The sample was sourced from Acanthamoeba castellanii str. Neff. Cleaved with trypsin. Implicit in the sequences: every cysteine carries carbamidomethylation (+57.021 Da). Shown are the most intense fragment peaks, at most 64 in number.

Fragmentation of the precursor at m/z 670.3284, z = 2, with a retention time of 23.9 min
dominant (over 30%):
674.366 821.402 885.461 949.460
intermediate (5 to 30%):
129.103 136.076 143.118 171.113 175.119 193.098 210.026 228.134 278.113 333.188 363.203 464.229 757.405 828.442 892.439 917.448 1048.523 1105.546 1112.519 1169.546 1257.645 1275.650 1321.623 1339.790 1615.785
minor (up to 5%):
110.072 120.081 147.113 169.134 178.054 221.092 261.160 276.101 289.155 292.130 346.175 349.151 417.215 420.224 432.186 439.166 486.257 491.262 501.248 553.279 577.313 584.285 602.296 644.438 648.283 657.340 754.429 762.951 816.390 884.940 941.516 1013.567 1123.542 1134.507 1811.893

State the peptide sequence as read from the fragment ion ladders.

For the precursor at m/z 670.3284 in charge state 2+, the neutral mass is 1338.642 Da.

y ions read from the C-terminal end; the starting point is water plus a proton (19.018):
y1 175.119: +156.101 = R
y3 333.188: +158.069 = maybe A + S, or G + T; order not shown
y4 464.229: +131.041 = M
y5 577.313: +113.084 = L/I
y6 674.366: +97.053 = P
y7 821.402: +147.036 = M(+15.99)
y8 892.439: +71.037 = A
y9 949.460: +57.021 = G
y10 1112.519: +163.059 = Y
y11 1169.546: +57.027 = G
Delta (MH+ - last y): 170.10 = maybe A + V, or G + L/I; order not shown

b ions read from the N-terminal end; the starting point is a proton (1.007):
b2 171.113: +170.106 = maybe A + V, or G + L/I; order not shown
b3 228.134: +57.021 = G

What the steps support is [170.106 Da]GYGAM[Oxidation]PLM[158.069 Da]R; they leave the rest open. Any L could be I.

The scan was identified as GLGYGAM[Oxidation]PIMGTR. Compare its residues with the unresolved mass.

Gap 170.106 -> GL (170.106)
Gap 158.069 -> GT (158.069)
Total: 1338.642 Da calculated, 1338.642 Da from the precursor.

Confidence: firm, 99%
Ion assignments: 136.076 [Y immonium]; 143.118 [a2]; 171.113 [b2]; 175.119 [y1]; 193.098 [int GY-CO]; 221.092 [int GY]; 228.134 [b3]; 276.101 [int GAM[Oxidation]]; 278.113 [int GYG]; 292.130 [int YGA]; 333.188 [y3]; 349.151 [int GYGA]; 439.166 [int YGAM[Oxidation]]; 464.229 [y4]; 501.248 [b6-H2O]; 577.313 [y5]; 602.296 [b7-CH4SO]; 648.283 [b7-H2O]; 657.340 [y6-NH3]; 674.366 [y6]; 757.405 [y7-CH4SO]; 821.402 [y7]; 828.442 [y8-CH4SO]; 885.461 [y9-CH4SO]; 892.439 [y8]; 949.460 [y9]; 1048.523 [y10-CH4SO]; 1105.546 [y11-CH4SO]; 1112.519 [y10]; 1169.546 [y11]